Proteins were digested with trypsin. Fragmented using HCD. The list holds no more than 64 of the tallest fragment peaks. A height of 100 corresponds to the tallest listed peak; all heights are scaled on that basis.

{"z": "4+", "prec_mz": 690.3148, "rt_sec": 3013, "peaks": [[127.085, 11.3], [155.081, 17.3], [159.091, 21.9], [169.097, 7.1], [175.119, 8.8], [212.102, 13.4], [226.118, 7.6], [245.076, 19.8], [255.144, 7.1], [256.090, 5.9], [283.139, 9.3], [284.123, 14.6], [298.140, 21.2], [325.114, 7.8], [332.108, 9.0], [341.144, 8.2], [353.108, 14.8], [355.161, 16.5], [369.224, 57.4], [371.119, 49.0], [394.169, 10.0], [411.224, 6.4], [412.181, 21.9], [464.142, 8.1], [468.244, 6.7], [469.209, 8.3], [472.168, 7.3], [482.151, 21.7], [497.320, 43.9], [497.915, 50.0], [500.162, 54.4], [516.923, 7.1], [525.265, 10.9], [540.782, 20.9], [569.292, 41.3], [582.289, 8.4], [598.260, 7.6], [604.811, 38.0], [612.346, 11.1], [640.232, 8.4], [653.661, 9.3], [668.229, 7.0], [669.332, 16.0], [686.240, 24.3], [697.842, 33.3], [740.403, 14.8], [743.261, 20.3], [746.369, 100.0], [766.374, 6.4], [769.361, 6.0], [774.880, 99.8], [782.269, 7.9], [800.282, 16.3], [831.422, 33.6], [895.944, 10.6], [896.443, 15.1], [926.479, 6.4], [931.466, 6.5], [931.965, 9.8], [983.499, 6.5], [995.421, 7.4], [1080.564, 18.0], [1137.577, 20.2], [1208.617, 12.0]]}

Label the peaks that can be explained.
int. GP-CO = 127.085, int. GP = 155.081, Imm-W = 159.091, int. PA = 169.097, y(1) = 175.119, int. GGP = 212.102, int. GPA = 226.118, int. DE = 245.076, y(2)-NH3 = 255.144, b(3) = 256.090, int. GGPA = 283.139, int. PGE = 284.123, int. PAE = 298.140, int. SDE = 332.108, int. GPGE = 341.144, b(4)-H2O = 353.108, int. GPAE = 355.161, y(3) = 369.224, b(4) = 371.119, int. PAEL = 411.224, int. PGEAG = 412.181, int. PAELG = 468.244, a(5) = 472.168, b(5)-H2O = 482.151, y(4) = 497.320, y(14)(3+) = 497.915, b(5) = 500.162, y(15)(3+) = 516.923, y(9)(2+) = 540.782, y(10)(2+) = 569.292, y(11)(2+) = 604.811, y(5) = 612.346, y(19)(3+) = 653.661, b(6)-H2O = 668.229, y(12)(2+) = 669.332, b(6) = 686.240, y(13)(2+) = 697.842, y(6) = 740.403, b(7) = 743.261, y(14)(2+) = 746.369, y(15)-NH3(2+) = 766.374, y(15)(2+) = 774.880, b(8)-H2O = 782.269, b(8) = 800.282, y(16)(2+) = 831.422, y(17)(2+) = 895.944, y(17)(2+) isotope = 896.443, y(7) = 926.479, y(18)(2+) = 931.466, y(18)(2+) isotope = 931.965, y(8) = 983.499, y(9) = 1080.564, y(10) = 1137.577, y(11) = 1208.617

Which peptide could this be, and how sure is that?
(pyro)-QGSDEWGGPAELGPGEAGPGWQDKPPR
P(correct): 99%

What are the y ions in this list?
y1, y3, y4, y5, y6, y7, y8, y9, y10, y11, y12, y13, y14, y15, y16, y17, y18 and y19.

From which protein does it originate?
Protein Smaug homolog 2 (SAMD4B, Q5PRF9), residues 170 to 196.

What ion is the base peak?
You are looking at y(14)(2+) at m/z 746.369, which corresponds to the last 14 residues (PGEAGPGWQDKPPR), charge 2+.